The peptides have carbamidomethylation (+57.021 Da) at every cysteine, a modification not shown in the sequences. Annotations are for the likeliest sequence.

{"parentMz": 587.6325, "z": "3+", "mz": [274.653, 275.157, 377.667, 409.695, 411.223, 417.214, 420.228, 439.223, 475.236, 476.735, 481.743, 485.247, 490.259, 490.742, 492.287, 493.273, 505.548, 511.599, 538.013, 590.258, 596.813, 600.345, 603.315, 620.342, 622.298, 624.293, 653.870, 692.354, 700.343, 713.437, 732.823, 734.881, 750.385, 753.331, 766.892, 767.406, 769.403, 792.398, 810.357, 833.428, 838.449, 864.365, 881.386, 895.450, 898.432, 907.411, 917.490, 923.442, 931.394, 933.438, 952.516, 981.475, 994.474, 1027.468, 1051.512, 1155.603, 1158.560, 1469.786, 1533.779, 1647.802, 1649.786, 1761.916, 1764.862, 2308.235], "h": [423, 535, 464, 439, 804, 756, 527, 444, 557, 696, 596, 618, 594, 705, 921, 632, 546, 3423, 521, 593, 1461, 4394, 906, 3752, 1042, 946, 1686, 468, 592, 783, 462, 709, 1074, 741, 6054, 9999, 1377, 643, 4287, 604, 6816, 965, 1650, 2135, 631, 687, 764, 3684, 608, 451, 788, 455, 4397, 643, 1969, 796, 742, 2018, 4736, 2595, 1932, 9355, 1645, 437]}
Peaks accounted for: y3 492.287; y4 620.342; y5 767.406; y6 838.449; y12 1533.779; y13 1647.802; b5 624.293; b6 753.331; b7 810.357; b8 923.442; b9 994.474; y4-NH3 603.315; y5-NH3 750.385; b4-H2O 475.236; a8 895.450
Possible identities:
1. LNHQMEGLAFQMK(+86.04)K (confidence 80%)
2. LNHQMEGLAFQMKK(+86.04) (confidence 10%)
Positional isomers that this scan does not fully resolve.

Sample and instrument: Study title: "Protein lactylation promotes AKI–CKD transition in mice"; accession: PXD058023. The analysed material came from Mus musculus. The sample: material: kidney. The protease used was trypsin. The experiment used timsTOF Pro as its mass spectrometer. Fragment peaks have been charge-reduced to 1+ wherever their charge could be determined.